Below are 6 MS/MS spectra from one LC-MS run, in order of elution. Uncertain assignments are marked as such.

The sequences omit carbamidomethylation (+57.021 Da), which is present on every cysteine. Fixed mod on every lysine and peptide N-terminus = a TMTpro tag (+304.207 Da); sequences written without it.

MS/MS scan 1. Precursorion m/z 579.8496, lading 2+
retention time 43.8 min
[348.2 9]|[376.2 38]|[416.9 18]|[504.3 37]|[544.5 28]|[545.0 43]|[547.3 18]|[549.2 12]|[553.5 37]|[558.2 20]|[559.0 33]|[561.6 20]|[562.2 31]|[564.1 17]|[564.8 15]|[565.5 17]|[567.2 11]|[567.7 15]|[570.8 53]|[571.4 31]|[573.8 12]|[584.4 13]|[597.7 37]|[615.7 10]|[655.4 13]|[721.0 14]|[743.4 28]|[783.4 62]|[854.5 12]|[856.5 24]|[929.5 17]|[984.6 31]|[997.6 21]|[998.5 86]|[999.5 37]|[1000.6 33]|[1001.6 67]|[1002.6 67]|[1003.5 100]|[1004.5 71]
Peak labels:
y5: 584.4
y6 +A: 655.4
y8 +GA: 783.4
b1 +A: 376.2
b3 +GA: 504.3
b6 +APA: 743.4
b7 +L: 856.5
b8 +Q: 984.6
a1: 348.2
a4: 547.3
parent-H2O 2+: 570.8
Candidates, best first:
1. AGAAPALQR (secure)
Modifications: only the fixed ones
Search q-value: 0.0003
Residues the ladder does not order: G2-A3, P5-A6

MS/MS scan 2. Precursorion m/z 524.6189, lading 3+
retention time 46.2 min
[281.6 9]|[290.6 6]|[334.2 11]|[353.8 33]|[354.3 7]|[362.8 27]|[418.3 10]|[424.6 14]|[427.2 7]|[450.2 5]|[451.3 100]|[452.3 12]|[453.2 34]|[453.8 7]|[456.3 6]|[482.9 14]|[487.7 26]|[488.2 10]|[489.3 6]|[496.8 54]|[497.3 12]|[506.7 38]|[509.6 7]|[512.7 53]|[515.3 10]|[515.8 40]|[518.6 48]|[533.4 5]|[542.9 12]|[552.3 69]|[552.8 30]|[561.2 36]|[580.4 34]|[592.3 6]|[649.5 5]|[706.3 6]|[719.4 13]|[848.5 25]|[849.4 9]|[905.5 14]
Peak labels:
y1 +K: 451.3
y2 +E: 580.4
y2 2+: 290.6
y3 2+ +S: 334.2
y4 2+ +G: 362.8
y5 2+ +E: 427.2
b2 +VE: 533.4
b4 +DA: 719.4
b5 +E: 848.5
b5 2+: 424.6
b6 +G: 905.5
b6 2+: 453.2
b7 2+ +S: 496.8
b8 2+ +E: 561.2
y3-H2O: 649.5
y4-H2O: 706.3
y5-H2O 2+: 418.3
b2-H2O: 515.3
b7-H2O 2+: 487.7
b8-H2O 2+: 552.3
parent-H2O 3+: 518.6
y1 isotope: 452.3
b5 isotope: 849.4
Candidates, best first:
1. VEDAEGSEK (secure)
Modifications: only the fixed ones
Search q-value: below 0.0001
Residues the ladder does not order: V1-E2, D3-A4

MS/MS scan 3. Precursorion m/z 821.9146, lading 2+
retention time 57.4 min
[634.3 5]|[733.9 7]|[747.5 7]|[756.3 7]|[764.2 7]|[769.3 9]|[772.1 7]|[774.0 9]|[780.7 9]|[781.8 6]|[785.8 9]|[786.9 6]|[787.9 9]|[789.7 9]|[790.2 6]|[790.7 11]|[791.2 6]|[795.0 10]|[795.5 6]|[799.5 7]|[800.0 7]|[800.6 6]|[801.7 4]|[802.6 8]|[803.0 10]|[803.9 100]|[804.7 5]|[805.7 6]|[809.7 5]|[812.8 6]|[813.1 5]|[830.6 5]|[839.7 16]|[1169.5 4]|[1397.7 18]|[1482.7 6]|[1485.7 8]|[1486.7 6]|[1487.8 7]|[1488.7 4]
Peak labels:
y7: 803.0
y11 2+: 634.3
b4: 769.3
b8: 1169.5
b10 +ID: 1397.7
Candidates, best first:
1. ATYEAAEEIDAR (probable)
Modifications: only the fixed ones
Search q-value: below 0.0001
Residues the ladder does not order: T2-E4, A6-E8, I9-D10, A11-R12

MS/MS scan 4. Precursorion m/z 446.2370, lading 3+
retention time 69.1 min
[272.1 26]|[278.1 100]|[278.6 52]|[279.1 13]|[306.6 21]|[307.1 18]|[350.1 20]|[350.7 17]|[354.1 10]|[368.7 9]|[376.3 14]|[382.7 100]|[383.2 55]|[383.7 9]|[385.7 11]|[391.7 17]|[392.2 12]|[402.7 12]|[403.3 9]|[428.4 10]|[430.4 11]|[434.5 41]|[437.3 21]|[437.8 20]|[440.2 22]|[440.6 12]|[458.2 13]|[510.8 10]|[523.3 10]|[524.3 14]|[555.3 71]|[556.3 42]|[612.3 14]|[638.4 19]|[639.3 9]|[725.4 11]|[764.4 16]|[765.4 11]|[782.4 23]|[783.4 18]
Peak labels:
y2 +PR: 272.1
y3 +W: 458.2
y4 +P: 555.3
y4 2+: 278.1
y5 +G: 612.3
y5 2+: 306.6
y6 2+ +S: 350.1
b1 +A: 376.3
b2 +F: 523.3
b3 +D: 638.4
b4 +S: 725.4
b5 +G: 782.4
b5 2+: 391.7
b5-H2O: 764.4
b5-H2O 2+: 382.7
b3 isotope: 639.3
Candidates, best first:
1. AFDSGPWPR (secure)
Modifications: only the fixed ones
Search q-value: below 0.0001
Residues the ladder does not order: P8-R9

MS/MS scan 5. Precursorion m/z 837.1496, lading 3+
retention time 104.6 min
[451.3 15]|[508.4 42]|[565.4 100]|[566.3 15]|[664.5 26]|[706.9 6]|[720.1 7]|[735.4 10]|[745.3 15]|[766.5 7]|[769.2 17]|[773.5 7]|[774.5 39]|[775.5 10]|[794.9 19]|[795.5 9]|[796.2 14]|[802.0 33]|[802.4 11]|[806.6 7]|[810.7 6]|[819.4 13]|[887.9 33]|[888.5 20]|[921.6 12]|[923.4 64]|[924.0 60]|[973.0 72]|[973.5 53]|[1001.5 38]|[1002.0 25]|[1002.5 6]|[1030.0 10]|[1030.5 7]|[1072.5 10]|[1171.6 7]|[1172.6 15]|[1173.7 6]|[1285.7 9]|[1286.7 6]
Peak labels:
y1 +K: 451.3
y2 +G: 508.4
y3 +G: 565.4
y4 +V: 664.5
y5 +A: 735.4
y6 +A: 806.6
y7 +D: 921.6
y13 2+: 769.2
b4: 774.5
b8: 1172.6
b9 +L: 1285.7
b11 2+ +GM[Oxidation]: 745.3
b12 2+ +V: 794.9
b14 2+ +DA: 887.9
b15 2+ +A: 923.4
b16 2+ +V: 973.0
b17 2+ +G: 1001.5
b18 2+ +G: 1030.0
y3 isotope: 566.3
b4 isotope: 775.5
b8 isotope: 1173.7
b9 isotope: 1286.7
Candidates, best first:
1. WIAVPTTVLGM[Oxidation]VDAAVGGK (secure)
Modifications: oxidation on M11
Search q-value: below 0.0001
Residues the ladder does not order: W1-V4, P5-T6, T7-V8, G10-M11

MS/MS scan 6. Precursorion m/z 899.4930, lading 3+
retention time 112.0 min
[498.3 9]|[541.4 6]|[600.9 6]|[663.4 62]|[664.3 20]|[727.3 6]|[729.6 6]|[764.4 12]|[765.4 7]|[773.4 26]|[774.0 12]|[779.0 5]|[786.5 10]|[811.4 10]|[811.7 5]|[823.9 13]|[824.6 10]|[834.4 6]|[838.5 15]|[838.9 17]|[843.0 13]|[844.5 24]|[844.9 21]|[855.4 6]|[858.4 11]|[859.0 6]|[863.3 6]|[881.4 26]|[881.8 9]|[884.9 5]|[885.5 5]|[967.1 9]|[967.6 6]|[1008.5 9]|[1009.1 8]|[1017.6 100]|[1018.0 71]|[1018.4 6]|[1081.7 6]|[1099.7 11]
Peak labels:
y6: 663.4
y7 +T: 764.4
b4: 729.6
b5 +G: 786.5
b8 +ITV: 1099.7
b12 2+: 773.4
b13 2+ +T: 823.9
b16 2+ +SAQ: 967.1
b17 2+ +T: 1017.6
b14-H2O 2+: 858.4
b17-H2O 2+: 1008.5
y6 isotope: 664.3
y7 isotope: 765.4
Candidates, best first:
1. IVVLGITVTCNATSAQTPGPFVF (uncertain)

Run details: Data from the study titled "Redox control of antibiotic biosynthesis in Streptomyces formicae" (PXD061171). In terms of species, the sample is from Streptomyces formicae. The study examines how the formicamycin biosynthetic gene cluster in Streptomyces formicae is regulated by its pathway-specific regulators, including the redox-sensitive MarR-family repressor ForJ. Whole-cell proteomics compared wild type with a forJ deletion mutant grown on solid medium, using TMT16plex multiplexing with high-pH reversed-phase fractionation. Recorded for this sample: material: whole-cell biomass; medium: SFM agar; time: 5 days growth. The sample was digested using trypsin. The peptide ions were fragmented by CID; the mass spectrometer was Orbitrap Eclipse. Expect fragment mass errors of up to 0.5 m/z.